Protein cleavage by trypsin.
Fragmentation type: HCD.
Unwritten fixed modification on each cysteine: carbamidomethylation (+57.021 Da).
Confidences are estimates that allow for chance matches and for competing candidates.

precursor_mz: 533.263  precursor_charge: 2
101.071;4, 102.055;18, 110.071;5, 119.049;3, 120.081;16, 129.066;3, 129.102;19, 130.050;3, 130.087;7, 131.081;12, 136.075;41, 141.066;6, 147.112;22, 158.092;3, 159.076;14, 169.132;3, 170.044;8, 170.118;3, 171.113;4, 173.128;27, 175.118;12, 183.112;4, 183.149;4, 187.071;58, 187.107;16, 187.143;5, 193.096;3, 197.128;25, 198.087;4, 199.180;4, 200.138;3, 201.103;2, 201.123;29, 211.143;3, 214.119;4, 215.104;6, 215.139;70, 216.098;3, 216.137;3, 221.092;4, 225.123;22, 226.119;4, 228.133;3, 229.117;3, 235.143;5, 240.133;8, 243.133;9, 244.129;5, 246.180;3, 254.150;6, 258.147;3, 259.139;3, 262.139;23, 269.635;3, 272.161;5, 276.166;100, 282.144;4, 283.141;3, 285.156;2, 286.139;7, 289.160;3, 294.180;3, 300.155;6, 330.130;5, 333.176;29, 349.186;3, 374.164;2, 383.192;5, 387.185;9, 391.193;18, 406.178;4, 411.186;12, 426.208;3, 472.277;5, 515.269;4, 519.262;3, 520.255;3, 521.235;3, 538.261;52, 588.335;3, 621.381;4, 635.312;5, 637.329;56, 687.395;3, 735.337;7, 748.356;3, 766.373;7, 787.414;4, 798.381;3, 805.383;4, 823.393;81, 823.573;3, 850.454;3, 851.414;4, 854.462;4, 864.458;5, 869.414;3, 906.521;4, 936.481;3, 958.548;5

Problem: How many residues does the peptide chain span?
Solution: A total of 9 residues.

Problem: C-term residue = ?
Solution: Arginine (R).

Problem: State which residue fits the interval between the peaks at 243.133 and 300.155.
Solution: Peak-to-peak difference 57.022; matches glycine (G), residue mass 57.021.

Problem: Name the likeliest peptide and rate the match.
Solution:
- ELGEVFDTR (prob. 0.99)

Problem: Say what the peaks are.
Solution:
m/z 102.055: a1
m/z 120.081: immonium F
m/z 158.092: y1-NH3
m/z 159.076: int. GE-CO
m/z 171.113: int. LG
m/z 175.118: y1
m/z 187.071: int. GE
m/z 201.123: int. EV-CO
m/z 215.139: a2
m/z 225.123: b2-H2O
m/z 229.117: int. EV
m/z 243.133: b2
m/z 259.139: y2-NH3
m/z 269.635: y4++
m/z 272.161: a3
m/z 276.166: y2
m/z 282.144: b3-H2O
m/z 286.139: int. GEV
m/z 300.155: b3
m/z 374.164: y3-NH3
m/z 391.193: y3
m/z 411.186: b4-H2O
m/z 520.255: y4-H2O
m/z 521.235: y4-NH3
m/z 538.261: y4
m/z 637.329: y5
m/z 748.356: y6-H2O
m/z 766.373: y6
m/z 805.383: y7-H2O
m/z 823.393: y7
m/z 936.481: y8

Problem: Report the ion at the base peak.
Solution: The peak at m/z 276.166 belongs to y2, i.e. the last 2 residues (TR), charge 1+.

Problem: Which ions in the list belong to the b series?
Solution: b2 and b3.

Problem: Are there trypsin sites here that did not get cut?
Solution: Count: 0.